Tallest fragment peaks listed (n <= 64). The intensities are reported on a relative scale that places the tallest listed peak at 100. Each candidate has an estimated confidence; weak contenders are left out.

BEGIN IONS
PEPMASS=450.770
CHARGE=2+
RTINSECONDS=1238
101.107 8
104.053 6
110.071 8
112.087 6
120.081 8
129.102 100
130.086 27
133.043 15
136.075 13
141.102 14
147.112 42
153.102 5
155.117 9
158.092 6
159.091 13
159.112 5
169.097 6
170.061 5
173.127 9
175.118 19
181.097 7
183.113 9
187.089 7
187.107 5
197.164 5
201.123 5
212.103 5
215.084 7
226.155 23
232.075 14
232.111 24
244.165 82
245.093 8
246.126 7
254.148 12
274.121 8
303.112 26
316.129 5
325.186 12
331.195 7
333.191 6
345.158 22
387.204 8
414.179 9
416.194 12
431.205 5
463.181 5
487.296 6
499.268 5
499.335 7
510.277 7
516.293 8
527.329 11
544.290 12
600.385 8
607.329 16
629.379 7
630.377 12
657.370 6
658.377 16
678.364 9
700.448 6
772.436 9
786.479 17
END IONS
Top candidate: KAAC[+57.0215]LLPK - 99%
Modifications: carbamidomethylation on C4
Molecular formula: C40H73N11O10S
Bond coverage: 5 of 7
From protein: Albumin (ALB, P02768)
Location: 198-205
Organism: Homo sapiens
Neutral mass: 899.525 Da
Stretches of unproven order: A2-C4
Fragment assignments: y_1-H2O (129.102); y_2 (244.165); y_1 (147.112); y_1-NH3 (130.086); int(AAC[+57.0215]) (303.112); y_2-H2O (226.155); int(AC[+57.0215]L) (345.158); imm. C(cam) (133.043); b_3-NH3 (254.148); int(AAC[+57.0215]L) (416.194); b_5 (544.290); b_4-NH3 (414.179); y_7 (772.436); b_2-NH3 (183.113); a_5 (516.293); a_1 (101.107); int(C[+57.0215]LL) (387.204); a_6 (629.379); b_6 (657.370); b_4 (431.205)

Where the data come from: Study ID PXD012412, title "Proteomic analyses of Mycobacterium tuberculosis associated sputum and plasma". Species in the dataset: Mycobacterium tuberculosis and Homo sapiens. The digestion used trypsin. Peptides were fragmented with HCD and the spectra were recorded on Q Exactive.